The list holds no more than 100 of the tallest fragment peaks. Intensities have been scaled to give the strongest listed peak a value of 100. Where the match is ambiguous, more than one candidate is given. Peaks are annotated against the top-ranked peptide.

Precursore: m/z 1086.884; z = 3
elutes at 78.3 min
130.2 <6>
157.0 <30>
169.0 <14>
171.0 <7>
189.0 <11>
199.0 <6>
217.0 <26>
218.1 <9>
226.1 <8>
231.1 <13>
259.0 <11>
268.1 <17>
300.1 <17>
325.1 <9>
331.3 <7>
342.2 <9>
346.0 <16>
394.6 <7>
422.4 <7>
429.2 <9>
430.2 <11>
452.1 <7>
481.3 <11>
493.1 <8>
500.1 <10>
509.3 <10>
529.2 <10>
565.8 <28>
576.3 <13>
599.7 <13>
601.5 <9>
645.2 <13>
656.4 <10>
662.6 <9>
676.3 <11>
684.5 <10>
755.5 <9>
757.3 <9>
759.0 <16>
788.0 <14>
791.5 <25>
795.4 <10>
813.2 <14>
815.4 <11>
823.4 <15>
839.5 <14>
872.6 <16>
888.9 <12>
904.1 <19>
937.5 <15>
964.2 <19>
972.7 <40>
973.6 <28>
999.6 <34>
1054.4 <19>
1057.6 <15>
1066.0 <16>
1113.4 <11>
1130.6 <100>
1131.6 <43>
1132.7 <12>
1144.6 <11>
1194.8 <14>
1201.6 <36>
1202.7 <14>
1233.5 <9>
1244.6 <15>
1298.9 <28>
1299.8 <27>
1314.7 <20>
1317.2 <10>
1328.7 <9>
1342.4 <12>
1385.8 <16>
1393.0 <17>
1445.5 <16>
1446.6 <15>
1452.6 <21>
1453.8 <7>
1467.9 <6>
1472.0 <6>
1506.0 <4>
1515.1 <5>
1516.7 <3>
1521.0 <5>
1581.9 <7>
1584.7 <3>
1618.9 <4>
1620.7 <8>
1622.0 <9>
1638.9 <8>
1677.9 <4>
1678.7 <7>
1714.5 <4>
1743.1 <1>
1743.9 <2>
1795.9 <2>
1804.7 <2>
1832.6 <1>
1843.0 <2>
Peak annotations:
m/z 231.1: y2+ +VL
m/z 662.6: y6+
m/z 1130.6: y10+
m/z 565.8: y10++
m/z 1201.6: y11+ +A
m/z 601.5: y11++
m/z 1314.7: y12+ +I
m/z 1385.8: y13+ +A
m/z 1581.9: y15+ +PV
m/z 1638.9: y16+ +G
m/z 904.1: y18++ +PA
m/z 1298.9: y25++
m/z 1342.4: y26++ +S
m/z 1393.0: y27++ +T
m/z 217.0: b2+ +SE
m/z 346.0: b3+ +E
m/z 576.3: b5+ +ET
m/z 1452.6: b13+
m/z 1620.7: b15+ +PA
m/z 1677.9: b16+ +G
m/z 839.5: b16++
m/z 937.5: b18++ +PV
m/z 972.7: b19++ +A
m/z 1515.1: b29++
m/z 300.1: y3-H2O+
m/z 429.2: y4-H2O+
m/z 1467.9: y14-NH3+
m/z 199.0: b2-H2O+
m/z 964.2: b19-H2O++
m/z 1506.0: b29-H2O++
m/z 189.0: a2+
m/z 645.2: b6-H2O+ or y6-NH3+
m/z 791.5: y7+ or y15++
m/z 1113.4: b22++ or y10-NH3+
m/z 1131.6: y10+ iso1
m/z 1202.7: y11+ iso1
m/z 1453.8: b13+ iso1
Suggested sequence: SEEETSPLVTHQNPAGPVAIAPELESKESVL (99%)
Elemental formula: C141H228N36O52 | Intensity explained: 50% | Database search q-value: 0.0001 | Source protein: Neutral amino acid transporter A (Slc1a4, O35874) | Residues: 502-532 | Protein's organism: Mus musculus | Residues the ladder does not order: S1-E2, P7-N13, P14-A15, P17-V18, P22-E25, S26-S29, V30-L31

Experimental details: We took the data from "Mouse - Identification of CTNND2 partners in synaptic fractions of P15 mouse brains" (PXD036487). Derived from Mus musculus. Recorded for this sample: strain: Swiss; material: brain synaptic membrane fraction; time: postnatal day 15. Protein digestion was performed with trypsin. MS2 spectra: HCD, acquired on Orbitrap Fusion. The fragment scans are low resolution (about ±0.5 m/z).